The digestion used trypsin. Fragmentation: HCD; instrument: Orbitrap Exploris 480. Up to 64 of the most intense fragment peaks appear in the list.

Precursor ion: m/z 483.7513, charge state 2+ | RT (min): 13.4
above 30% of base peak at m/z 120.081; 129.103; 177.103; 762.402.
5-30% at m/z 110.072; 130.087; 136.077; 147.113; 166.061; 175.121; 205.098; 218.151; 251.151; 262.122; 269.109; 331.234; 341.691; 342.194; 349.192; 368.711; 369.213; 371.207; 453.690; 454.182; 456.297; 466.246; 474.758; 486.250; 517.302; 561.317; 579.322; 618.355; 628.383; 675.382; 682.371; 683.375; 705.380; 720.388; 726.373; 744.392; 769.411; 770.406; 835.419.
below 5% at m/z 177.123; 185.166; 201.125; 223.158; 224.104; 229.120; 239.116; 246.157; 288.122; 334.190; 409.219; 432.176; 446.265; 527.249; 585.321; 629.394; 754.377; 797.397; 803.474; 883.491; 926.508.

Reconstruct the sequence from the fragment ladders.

The precursor is at m/z 483.7513, its charge is 2+, and its neutral mass is 965.488 Da.

With water plus a proton (19.018) as the starting point, the y ladder from the C-terminus reads:
y1 147.113: +128.095 = K
y2 218.151: +71.038 = A
y3 331.234: +113.083 = L/I
y4 446.265: +115.031 = D
y5 517.302: +71.037 = A
y6 618.355: +101.053 = T
y7 705.380: +87.025 = S
y8 762.402: +57.022 = G
Gap from the last y ion to MH+: 204.09 = maybe F + G; order not shown

b-ion series, N-terminus onward, starting at 1.007 (a proton):
b2 205.098: +204.091 = maybe F + G; order not shown
b3 262.122: +57.024 = G

Sequence with mass gaps: <204.091>GSTADLAK. I and L are not distinguished.

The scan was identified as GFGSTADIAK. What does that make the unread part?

GF weighs 204.090, for the gap of 204.091.
Peptide mass: 965.482 Da (calculated).

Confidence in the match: 0.99
Peak identities:
mz,ion
177.103,a2
762.402,y8
120.081,immonium F
129.103,y1-H2O
205.098,b2
147.113,y1
618.355,y6
705.380,y7
517.302,y5
218.151,y2
130.087,y1-NH3
744.392,y8-H2O
331.234,y3
262.122,b3
288.122,int. TAD
229.120,int. DI
446.265,y4
201.125,y2-NH3
Apparently also in the isolation window: IHTGIGVSPVHMAK (3+, m/z 482.94): b2 251.151, y3 349.192, b4 409.219, y4 486.250, y5 585.321, y6 682.371, y7 769.411